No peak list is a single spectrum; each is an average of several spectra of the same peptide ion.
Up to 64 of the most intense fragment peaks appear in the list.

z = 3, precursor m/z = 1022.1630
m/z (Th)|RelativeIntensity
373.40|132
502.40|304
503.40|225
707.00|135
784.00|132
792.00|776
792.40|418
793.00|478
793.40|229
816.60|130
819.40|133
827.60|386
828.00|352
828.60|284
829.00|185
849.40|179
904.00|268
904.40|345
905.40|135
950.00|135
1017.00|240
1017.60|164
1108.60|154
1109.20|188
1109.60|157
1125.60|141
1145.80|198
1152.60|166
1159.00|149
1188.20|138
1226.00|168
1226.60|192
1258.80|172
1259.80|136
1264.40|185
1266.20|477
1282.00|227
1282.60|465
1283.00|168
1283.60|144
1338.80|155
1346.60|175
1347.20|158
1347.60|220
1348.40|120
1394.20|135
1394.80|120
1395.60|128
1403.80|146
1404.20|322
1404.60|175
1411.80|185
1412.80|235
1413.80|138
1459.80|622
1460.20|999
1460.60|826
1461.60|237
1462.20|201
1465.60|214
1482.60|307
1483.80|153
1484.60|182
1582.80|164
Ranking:
1. YGQDATNVGDEGGFAPNILENSEALELIK: 0.90
Modifications: none | Molecular formula: C133H206N34O49 | Calculated mass: 3063.4673 Da | Cleavages seen: 11 of 28 | Order taken from the database: Y1-V8, G9-G13, P16-I18, E20-S22, E23-A24
Matched peaks:
373.40	y3
502.40	y4
792.00	y14++
827.60	y15++
849.40	b8
904.40	b18++
1108.60	y21++
1125.60	b22++
1145.80	y10
1226.00	b24++
1258.80	y11
1259.80	y11 M+1
1264.40	b13
1282.00	b25++
1346.60	b26++
1394.20	b27-H2O++
1411.80	b14
1459.80	b28++
1482.60	b15
1582.80	y14

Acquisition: Derived from Danio rerio. Fragmentation: CID. Fragment m/z values are accurate only to about 0.5.